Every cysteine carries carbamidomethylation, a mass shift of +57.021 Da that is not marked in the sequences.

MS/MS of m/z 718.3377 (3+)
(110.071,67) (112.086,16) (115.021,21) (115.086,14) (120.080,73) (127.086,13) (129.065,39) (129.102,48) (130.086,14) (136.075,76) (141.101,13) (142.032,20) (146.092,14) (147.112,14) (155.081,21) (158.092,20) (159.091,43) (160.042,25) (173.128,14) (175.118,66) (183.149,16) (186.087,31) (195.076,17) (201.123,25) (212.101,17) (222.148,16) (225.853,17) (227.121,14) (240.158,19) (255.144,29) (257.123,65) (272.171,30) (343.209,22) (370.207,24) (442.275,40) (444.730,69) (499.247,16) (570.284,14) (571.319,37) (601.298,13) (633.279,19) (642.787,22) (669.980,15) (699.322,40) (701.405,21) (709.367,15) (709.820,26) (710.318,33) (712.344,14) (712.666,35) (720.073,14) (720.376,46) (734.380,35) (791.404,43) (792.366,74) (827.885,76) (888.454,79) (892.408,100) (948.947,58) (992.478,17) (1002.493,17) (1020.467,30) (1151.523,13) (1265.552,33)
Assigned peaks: y1 175.118, y2 272.171, y3 343.209, y4 442.275, y5 571.319, y6 734.380, y7 791.404, y8 888.454, y8++ 444.730, y9 1002.493, y11++ 642.787, y12++ 699.322, y13++ 792.366, y14++ 827.885, y15++ 892.408, y16++ 948.947, b2 129.065, b3 257.123, b4 370.207, b5 499.247, b6 570.284, b9 1020.467, b10 1151.523, b11 1265.552, y1-NH3 158.092, y2-NH3 255.144, a9 992.478, prec-H2O+++ 712.344, prec-NH3+++ 712.666, int(PG-CO) 127.086, int(PG) 155.081, int(GQ) 186.087, int(NP) 212.101, imm. R-NH3 112.086, imm. Y 136.075, imm. W 159.091
Potential peptides:
1. AGQLEAWLEMNPGYEVAPR and a sodium ion in place of a proton (+21.982 Da), position not fixed by the fragments [high]
Organism: Homo sapiens

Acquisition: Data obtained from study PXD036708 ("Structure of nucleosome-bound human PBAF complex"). The sample originates from Homo sapiens. Recorded for this sample: strain: Expi293F; material: purified recombinant PBAF complex bound to acetylated nucleosome; treatment: DSS cross-linking with ADP-BeF3. Proteins were subjected to digestion with trypsin. Instrument used: Q Exactive. Fragmentation used: HCD.